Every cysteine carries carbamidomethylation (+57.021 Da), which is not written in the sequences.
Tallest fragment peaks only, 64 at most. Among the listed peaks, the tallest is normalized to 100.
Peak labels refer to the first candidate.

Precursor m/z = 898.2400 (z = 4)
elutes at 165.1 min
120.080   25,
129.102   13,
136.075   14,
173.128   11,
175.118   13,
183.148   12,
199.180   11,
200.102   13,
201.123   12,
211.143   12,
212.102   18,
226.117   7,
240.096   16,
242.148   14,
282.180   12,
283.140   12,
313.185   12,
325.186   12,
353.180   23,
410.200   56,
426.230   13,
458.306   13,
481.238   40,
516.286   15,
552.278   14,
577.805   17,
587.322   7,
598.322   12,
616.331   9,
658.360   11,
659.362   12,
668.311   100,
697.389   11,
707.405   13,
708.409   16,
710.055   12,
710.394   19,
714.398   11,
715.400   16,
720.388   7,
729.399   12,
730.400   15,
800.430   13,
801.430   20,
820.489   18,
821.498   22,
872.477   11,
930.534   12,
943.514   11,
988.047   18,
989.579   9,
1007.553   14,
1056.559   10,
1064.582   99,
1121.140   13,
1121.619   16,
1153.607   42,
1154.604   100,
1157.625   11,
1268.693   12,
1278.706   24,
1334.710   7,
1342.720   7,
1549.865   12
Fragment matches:
120.08,Imm-F
175.12,y1
200.10,internal GAA
212.10,a2
240.10,b2
242.15,internal LGA
313.19,internal AQI
325.19,a3
353.18,b3
410.20,b4
458.31,y4
481.24,b5
552.28,b6
710.06,y18(3+)
710.39,y18(3+)+i
930.53,y8
1064.58,y18(2+)
1278.71,y22(2+)
1342.72,y23(2+)
Call: [Gln->pyro-Glu]-QQLGAAQILQSDLLPILTQHHQDKPLFDAVIR
Estimated confidence: 90%
Chemical formula: C162H261N45O47; Theoretical neutral mass: 3588.9417 Da; Protein match: Protein timeless homolog (TIMELESS, Q9UNS1); Observed mass: 3588.931 Da; Order not shown by the fragments: Q1-Q2, Q7-L9, S11-L14, P15-K24, P25-D28, A29-I31

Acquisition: The sample was taken from Homo sapiens. Recorded for this sample: run type: fraction series; strain: HEK293; material: cells; dose: 1 mg peptide; fraction: 03. Enzymatic digestion was performed using trypsin. Fragmentation: HCD.